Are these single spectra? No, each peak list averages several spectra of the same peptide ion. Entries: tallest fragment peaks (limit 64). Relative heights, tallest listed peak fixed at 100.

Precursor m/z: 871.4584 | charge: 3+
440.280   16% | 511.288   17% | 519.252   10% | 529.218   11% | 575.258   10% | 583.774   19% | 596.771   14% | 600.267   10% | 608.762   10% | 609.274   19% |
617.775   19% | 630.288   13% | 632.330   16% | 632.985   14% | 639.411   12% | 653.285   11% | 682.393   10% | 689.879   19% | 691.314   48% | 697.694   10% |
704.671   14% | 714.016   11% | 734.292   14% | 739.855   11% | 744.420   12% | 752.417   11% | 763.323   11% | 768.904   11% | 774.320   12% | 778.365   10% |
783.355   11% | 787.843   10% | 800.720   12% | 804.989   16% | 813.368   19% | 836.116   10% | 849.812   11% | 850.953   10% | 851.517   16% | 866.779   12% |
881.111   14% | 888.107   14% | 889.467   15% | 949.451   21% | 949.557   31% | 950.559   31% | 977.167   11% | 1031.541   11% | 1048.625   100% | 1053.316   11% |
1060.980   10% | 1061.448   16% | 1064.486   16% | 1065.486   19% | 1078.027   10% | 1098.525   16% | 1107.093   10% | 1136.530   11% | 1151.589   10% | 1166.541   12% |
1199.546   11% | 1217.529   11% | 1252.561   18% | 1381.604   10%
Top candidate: VGLVAPVDVVVPPGNTGLDPSQTSFF
Chance of being right: 0.60
Assignments: 440.280 (b5); 813.368 (y7); 949.557 (b10); 950.559 (b10 iso1); 1048.625 (b11); 1199.546 (y11)

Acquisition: Organism(s): Zea mays. Fragmentation | CID.